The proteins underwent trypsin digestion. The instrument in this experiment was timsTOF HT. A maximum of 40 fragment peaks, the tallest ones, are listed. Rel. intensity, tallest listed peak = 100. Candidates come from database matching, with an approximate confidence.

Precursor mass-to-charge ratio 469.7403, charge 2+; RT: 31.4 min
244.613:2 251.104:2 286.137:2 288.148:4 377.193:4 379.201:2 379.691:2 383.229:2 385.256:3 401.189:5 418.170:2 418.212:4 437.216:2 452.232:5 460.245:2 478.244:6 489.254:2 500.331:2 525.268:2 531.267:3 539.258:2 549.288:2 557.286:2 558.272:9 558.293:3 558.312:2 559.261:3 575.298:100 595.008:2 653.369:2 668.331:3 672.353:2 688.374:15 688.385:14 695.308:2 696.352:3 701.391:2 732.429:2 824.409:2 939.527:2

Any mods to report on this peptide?
Negative.

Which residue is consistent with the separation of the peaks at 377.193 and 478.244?
Delta = 101.051; match: threonine (T) (residue mass 101.048).

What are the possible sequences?
SYLPTMAR, 99%

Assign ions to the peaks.
251.10 b2 | 288.15 y5^2 | 377.19 y3 | 401.19 PTMA internal | 478.24 y4 | 557.29 y5-H2O | 558.27 y5-NH3 | 575.30 y5 | 688.39 y6

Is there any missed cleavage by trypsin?
Zero.

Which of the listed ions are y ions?
y3, y4, y5 and y6.

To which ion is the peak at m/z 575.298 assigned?
What appears at m/z 575.298 is y5, namely the last 5 residues (PTMAR), charge 1+.